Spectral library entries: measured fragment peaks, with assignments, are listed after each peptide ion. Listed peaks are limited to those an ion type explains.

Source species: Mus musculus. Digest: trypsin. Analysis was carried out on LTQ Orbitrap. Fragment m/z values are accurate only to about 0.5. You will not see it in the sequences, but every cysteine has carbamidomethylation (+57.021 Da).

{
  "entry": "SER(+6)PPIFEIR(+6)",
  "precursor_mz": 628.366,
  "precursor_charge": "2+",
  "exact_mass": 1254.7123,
  "mz": [294.3, 379.2, 520.5, 585.3, 686.3, 833.4, 877.5, 878.6, 962.4, 963.4],
  "int": [58, 25, 57, 21, 7, 10, 72, 26, 100, 48],
  "ann": ["y2", "b3", "y8++", "y9++", "b6", "b7", "y7", "y7 13C", "b8", "b8 13C"]
}
Confidence: 99%

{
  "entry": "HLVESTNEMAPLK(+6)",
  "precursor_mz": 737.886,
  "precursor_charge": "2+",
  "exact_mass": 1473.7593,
  "mz": [223.3, 251.2, 332.3, 350.2, 363.4, 434.4, 461.4, 479.4, 538.3, 565.4, 566.4, 667.5, 694.5, 729.0, 808.4, 910.6, 996.6, 1023.5, 1041.6, 1094.5, 1095.7, 1107.7, 1112.5, 1125.6, 1224.6, 1225.5],
  "int": [5, 27, 18, 6, 13, 8, 3, 7, 3, 7, 3, 2, 5, 52, 5, 8, 18, 4, 12, 3, 3, 8, 42, 41, 100, 4],
  "ann": ["a2", "b2", "b3-H2O", "b3", "y3", "y4", "b4-H2O", "b4", "a5", "y5", "b5", "b6", "y6", "prec-H2O++", "y7", "b8", "y9", "b9-H2O", "b9", "b10-H2O", "b10-NH3", "y10-H2O", "b10", "y10", "y11", "y11 13C"]
}
Confidence: 99%

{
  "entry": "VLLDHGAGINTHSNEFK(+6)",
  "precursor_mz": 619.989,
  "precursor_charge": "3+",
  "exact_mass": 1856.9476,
  "mz": [300.3, 549.5, 577.3, 587.3, 630.4, 709.3, 767.5, 779.9, 823.7, 853.8, 868.6, 876.5, 982.6],
  "int": [38, 99, 28, 37, 14, 24, 33, 90, 100, 32, 18, 12, 18],
  "ann": ["y2", "y15+++", "y10++", "y16+++", "y5", "y13++", "y6", "b15++", "y15++", "b16++", "y7", "b9", "y8"]
}
Confidence: 99%